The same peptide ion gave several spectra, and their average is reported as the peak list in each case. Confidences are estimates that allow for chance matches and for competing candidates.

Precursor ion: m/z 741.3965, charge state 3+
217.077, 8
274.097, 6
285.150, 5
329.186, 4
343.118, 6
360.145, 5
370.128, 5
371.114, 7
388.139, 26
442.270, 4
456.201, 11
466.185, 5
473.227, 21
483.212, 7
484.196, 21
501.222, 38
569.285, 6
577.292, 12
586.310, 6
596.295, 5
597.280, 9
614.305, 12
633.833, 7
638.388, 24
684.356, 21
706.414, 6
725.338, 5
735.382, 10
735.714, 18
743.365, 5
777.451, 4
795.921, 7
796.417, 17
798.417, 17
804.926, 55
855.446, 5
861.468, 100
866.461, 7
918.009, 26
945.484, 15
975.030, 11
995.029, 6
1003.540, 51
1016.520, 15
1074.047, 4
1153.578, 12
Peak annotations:
217.077,b2
274.097,b3
285.150,internal-GNI
329.186,y3
360.145,a4
370.128,b4-H2O
371.114,b4-NH3
388.139,b4
442.270,y4
473.227,a5
483.212,b5-H2O
484.196,b5-NH3
501.222,b5
577.292,y10++
586.310,a6
596.295,b6-H2O
597.280,b6-NH3
614.305,b6
633.833,y11++
638.388,y6
684.356,y12++
725.338,b7-NH3
735.382,precursor-H2O+++
735.714,precursor-NH3+++
795.921,y14-H2O++
796.417,y14-NH3++
798.417,y7
804.926,y14++
855.446,b8
861.468,y15++
918.009,y16++
945.484,y8
975.030,y17++
995.029,y18-NH3++
1003.540,y18++
1016.520,y9
1153.578,y10
Shortlist:
  SEGNIIQLTIHAFC[+57.0215]PVLGPR | confident
Mods: carbamidomethylation on C14
Monoisotopic mass: 2221.1678 Da
Explained intensity: 92%
Order not fixed by the main ion series: S1-E2, Q7-L8, P15-V16, G18-R20

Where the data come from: Organism of origin: Zea mays. Peptides were fragmented with CID.